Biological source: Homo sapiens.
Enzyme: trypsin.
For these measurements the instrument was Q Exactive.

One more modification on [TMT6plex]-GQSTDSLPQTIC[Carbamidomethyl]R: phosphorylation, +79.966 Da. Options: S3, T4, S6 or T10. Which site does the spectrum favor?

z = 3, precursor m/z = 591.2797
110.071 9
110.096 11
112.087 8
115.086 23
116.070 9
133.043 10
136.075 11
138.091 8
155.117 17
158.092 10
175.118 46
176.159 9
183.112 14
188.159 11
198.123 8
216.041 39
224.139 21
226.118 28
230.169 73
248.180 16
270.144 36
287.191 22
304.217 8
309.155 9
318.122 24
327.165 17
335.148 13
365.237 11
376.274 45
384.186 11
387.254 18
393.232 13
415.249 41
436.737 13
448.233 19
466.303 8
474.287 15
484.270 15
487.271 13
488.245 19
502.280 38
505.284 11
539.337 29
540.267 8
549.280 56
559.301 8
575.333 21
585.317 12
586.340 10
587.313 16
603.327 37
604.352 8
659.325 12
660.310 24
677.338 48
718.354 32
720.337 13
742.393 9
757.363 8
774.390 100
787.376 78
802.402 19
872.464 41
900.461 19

The location is S6: [TMT6plex]-GQSTDS[Phospho]LPQTIC[Carbamidomethyl]R. The evidence from b4 at 603.327 and b5 at 718.354 fits S6 and not T4. It is S6, and not S3, that fits b3 at 502.280, b4 at 603.327 and b5 at 718.354. The ion evidence from y4 at 549.280, y5 at 677.338 and y6 at 774.390 matches a modified S6 and not a modification on T10.

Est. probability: 99%
Peak assignments:
  175.118 y1 +R
  335.148 y2 +C[Carbamidomethyl]
  448.233 y3 +I
  549.280 y4 +T
  677.338 y5 +Q
  774.390 y6 +P
  287.191 b1 +[TMT6plex]-G
  415.249 b2 +Q
  502.280 b3 +S
  603.327 b4 +T
  718.354 b5 +D
  158.092 y1-NH3
  318.122 y2-NH3
  659.325 y5-H2O
  660.310 y5-NH3
  757.363 y6-NH3
  484.270 b3-H2O
  585.317 b4-H2O
  787.376 b6-H3PO4
  900.461 b7-H3PO4
  387.254 a2
  474.287 a3
  575.333 a4
  198.123 internal-PQ-CO
  226.118 internal-PQ
  309.155 internal-PQT-H2O
  327.165 internal-PQT
  112.087 Imm-R-NH3
  133.043 Imm-C(cam)
  230.169 intact tag